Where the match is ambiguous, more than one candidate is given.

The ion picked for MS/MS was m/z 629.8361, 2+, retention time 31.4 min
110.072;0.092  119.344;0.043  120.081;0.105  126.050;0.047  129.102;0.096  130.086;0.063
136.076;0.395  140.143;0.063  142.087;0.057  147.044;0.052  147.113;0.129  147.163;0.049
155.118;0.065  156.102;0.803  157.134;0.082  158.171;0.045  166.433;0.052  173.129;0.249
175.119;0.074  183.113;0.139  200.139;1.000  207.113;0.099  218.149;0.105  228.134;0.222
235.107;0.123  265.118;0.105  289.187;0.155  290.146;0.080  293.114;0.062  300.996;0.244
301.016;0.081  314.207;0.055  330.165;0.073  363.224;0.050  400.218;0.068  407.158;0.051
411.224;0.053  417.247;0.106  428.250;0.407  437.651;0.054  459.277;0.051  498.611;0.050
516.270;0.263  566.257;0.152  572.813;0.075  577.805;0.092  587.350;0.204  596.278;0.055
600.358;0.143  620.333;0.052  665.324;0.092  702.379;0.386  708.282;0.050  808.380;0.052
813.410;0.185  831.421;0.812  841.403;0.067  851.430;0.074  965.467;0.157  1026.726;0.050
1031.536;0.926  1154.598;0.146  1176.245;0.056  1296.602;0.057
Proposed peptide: NLK[+72.0211]EDGIQAAK (high, 90%)
Formula: C53H91N15O20 | Precursor mass error: +0.9 ppm | Matched intensity: 53% | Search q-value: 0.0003 | Protein match: Guanine nucleotide-binding protein G(O) subunit alpha (LOC113215994, A0A9C6U4J1) | Precursor neutral mass: 1257.658 Da
What each peak is: {"129.102": "y1-H2O", "130.086": "y1-NH3", "147.113": "y1", "200.139": "a2", "218.149": "y2", "228.134": "b2", "289.187": "y3", "314.207": "internal-LK[+72.0211]", "330.165": "internal-K[+72.0211]E", "400.218": "y4-NH3", "411.224": "b3-NH3", "417.247": "y4", "428.250": "b3", "516.270": "y9++", "572.813": "y10++", "587.350": "y6", "702.379": "y7", "813.410": "y8-H2O", "831.421": "y8", "1031.536": "y9"}

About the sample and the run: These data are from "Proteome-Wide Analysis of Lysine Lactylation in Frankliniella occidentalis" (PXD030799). Sampled organism(s): Frankliniella sp. BIOUG14947-G11. Survey of lysine lactylation across the proteome of the western flower thrips, a vector of plant viruses. Whole thrips proteins were digested and lactylated peptides were enriched with an anti-lactyllysine antibody; there are no experimental groups. Recorded for this sample: material: whole insect; extract: anti-lactyllysine immunoaffinity enrichment. The protease here was trypsin. Note that the data were acquired on Q Exactive HF with HCD fragmentation.